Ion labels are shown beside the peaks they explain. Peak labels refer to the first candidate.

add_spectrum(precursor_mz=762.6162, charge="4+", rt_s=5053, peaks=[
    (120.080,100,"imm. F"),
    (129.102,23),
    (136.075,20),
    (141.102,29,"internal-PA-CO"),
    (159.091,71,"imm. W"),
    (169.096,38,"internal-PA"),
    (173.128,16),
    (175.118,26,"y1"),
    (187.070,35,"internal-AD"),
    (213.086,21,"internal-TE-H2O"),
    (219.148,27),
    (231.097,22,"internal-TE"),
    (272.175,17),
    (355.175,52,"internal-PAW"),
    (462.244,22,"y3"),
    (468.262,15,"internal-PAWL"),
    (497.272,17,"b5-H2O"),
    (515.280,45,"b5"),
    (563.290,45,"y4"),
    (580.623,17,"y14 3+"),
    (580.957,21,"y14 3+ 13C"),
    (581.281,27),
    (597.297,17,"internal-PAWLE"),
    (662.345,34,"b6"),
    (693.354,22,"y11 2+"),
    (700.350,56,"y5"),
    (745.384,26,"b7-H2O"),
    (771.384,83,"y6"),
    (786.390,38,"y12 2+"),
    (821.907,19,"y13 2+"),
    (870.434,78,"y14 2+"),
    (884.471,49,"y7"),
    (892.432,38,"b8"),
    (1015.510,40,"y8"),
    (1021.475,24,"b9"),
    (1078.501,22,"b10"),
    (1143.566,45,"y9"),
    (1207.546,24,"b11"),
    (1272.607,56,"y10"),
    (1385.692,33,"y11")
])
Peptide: KADSIFTEEGETPAWLEQMIAHTTWR (prob. 0.99)
PTMs: none
Calculated mass: 3046.4495 Da
Precursor mass error: -4.5 ppm
Backbone bonds with an ion: 19 of 25
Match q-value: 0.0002
Taxon: Mus musculus
Measured neutral mass: 3046.436 Da
Order not shown by the fragments: K1-I5, T7-E8, T24-W25

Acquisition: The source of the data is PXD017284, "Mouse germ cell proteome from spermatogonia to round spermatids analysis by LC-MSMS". The analysed material came from Mus musculus. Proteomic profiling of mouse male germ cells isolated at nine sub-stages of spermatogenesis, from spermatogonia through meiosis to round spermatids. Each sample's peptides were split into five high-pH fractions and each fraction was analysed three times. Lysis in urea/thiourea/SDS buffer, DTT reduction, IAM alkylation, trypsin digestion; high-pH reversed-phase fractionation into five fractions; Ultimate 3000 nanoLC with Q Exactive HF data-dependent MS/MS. The sample was digested using trypsin. MS2 spectra: HCD, acquired on Q Exactive HF.